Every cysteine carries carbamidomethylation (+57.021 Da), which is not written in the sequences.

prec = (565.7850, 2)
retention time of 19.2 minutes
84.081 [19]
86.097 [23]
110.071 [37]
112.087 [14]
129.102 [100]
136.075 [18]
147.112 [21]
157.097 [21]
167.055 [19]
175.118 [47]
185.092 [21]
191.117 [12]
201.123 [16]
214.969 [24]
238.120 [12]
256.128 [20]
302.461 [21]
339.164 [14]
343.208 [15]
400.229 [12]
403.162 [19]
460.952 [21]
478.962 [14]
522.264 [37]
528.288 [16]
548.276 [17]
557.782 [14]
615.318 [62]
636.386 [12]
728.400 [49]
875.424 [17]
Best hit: SPAM(ox)ISQGPAR
Chance of being right: 0.99
Modified residues: oxidation on M4; Elemental formula: C46H79N15O16S; Calculated mass: 1129.5550 Da; Cleavages seen: 9 of 10; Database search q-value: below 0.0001; Protein's organism: Nasonia vitripennis; Precursor neutral mass: 1129.555 Da
Ion assignments:
86.097: Imm-L/I
112.087: Imm-R-NH3
157.097: a2
175.118: y1
185.092: b2
201.123: internal-IS
238.120: b3-H2O
256.128: b3
339.164: b4-CH4SO
343.208: y3
400.229: y4
403.162: b4
522.264: y10 2+
528.288: y5
615.318: y6
728.400: y7
875.424: y8

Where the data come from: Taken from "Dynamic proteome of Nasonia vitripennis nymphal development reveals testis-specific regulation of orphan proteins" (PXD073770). Biological source: Nasonia vitripennis. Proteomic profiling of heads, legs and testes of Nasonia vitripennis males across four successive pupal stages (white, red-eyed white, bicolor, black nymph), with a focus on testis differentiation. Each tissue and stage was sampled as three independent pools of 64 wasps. Digest: trypsin. For these measurements the instrument was Q Exactive HF.